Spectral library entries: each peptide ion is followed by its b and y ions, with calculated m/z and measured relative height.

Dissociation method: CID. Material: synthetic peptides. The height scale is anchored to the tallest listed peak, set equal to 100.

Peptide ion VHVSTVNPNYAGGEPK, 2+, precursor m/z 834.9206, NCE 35
237.135 9 b2
244.166 5 y2
336.203 31 b3
423.235 5 b4
430.230 1 y4
487.251 7 y5
524.283 10 b5
558.288 10 y6
623.351 32 b6
716.857 2 y14++
721.352 6 y7
737.394 48 b7
761.868 1 b15++
785.386 26 y15++
932.447 87 y9
948.490 3 b9
1046.490 100 y10
1111.553 8 b10
1145.559 33 y11
1182.590 7 b11
1239.612 2 b12
1246.606 20 y12
1296.633 1 b13
1333.638 65 y13
1425.676 19 b14
1432.707 55 y14

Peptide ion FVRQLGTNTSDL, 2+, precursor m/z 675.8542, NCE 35
247.129 9 y2
334.161 6 y3
403.245 14 b3
435.209 11 y4
458.754 22 b8++
509.277 13 b9++
531.304 17 b4
549.251 14 y5
552.793 13 b10++
602.320 16 y11++
610.307 100 b11++
644.388 74 b5
650.299 17 y6
701.409 19 b6
707.321 26 y7
802.457 34 b7
820.405 11 y8
916.500 27 b8
948.463 9 y9
1017.548 26 b9
1104.564 30 y10
1219.607 2 b11

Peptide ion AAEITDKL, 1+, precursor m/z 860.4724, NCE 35
260.197 16 y2
272.124 26 b3
375.224 24 y3
385.208 46 b4
476.271 76 y4
486.256 49 b5
589.356 68 y5
601.283 100 b6
718.398 29 y6
729.378 56 b7
789.435 3 y7

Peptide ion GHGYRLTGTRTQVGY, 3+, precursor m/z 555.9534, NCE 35
182.081 3 y1
195.088 7 b2
239.103 4 y2
393.206 2 b7++
664.845 8 b12++
707.875 8 y12++
714.379 20 b13++
736.386 100 y13++
742.889 26 b14++
881.448 1 y8

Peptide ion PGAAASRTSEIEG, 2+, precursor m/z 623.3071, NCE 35
205.082 1 y2
226.119 4 b3
297.156 3 b4
318.166 3 y3
368.193 4 b5
447.209 2 y4
455.225 3 b6
464.728 33 b10++
521.270 24 b11++
534.241 2 y5
574.781 4 y12++
585.791 100 b12++
611.326 3 b7
712.374 3 b8
791.389 3 y7
799.406 4 b9
878.421 9 y8
928.448 21 b10
949.458 8 y9
1020.496 4 y10
1041.532 18 b11
1091.533 2 y11
1148.554 3 y12

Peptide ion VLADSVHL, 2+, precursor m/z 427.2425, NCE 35
213.160 39 b2
269.161 1 y2
284.197 5 b3
361.695 2 b7++
368.229 2 y3
377.708 2 y7++
399.224 2 b4
455.261 2 y4
570.288 9 y5
641.325 100 y6
754.409 4 y7

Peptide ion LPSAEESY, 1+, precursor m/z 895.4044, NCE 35
269.113 2 y2
298.176 4 b3
369.213 10 b4
398.156 2 y3
498.256 48 b5
527.198 3 y4
598.235 5 y5
627.298 100 b6
685.268 5 y6
714.330 64 b7
782.320 47 y7

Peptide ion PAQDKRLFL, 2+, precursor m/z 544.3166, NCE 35
169.097 6 b2
279.170 7 y2
297.156 14 b3
338.729 1 y5++
348.693 4 b6++
392.254 2 y3
396.242 2 y6++
405.235 8 b7++
412.183 57 b4
460.272 28 y7++
478.769 100 b8++
495.790 70 y8++
548.355 7 y4
676.450 71 y5
696.379 8 b6
791.477 31 y6
809.463 8 b7
919.536 24 y7
956.531 3 b8
990.573 8 y8

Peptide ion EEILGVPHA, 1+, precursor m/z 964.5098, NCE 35
324.167 100 y3
423.235 3 y4
480.257 13 y5
542.282 4 b5
593.341 10 y6
641.350 25 b6
706.425 20 y7
738.403 2 b7
835.467 5 y8
875.462 28 b8

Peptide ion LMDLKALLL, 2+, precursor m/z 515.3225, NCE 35
245.186 32 y2
360.159 16 b3
393.260 3 y7++
429.307 4 y4
449.775 16 b8++
458.780 6 y8++
473.243 10 b4
557.402 10 y5
601.338 4 b5
670.486 9 y6
785.459 100 b7
898.543 41 b8
916.554 4 y8

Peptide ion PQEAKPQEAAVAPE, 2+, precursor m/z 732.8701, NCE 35
226.119 3 b2
245.113 34 y2
316.150 14 y3
355.161 5 b3
426.198 7 b4
490.246 6 b9++
525.764 4 b10++
554.293 14 b5
555.793 2 y11++
557.293 2 y6
575.299 27 b11++
610.817 38 b12++
651.346 3 b6
659.344 8 b13++
684.344 10 y13++
908.447 3 b8
911.447 5 y9
979.484 4 b9
1039.542 2 y10
1050.521 8 b10
1110.579 2 y11
1149.590 44 b11
1220.627 100 b12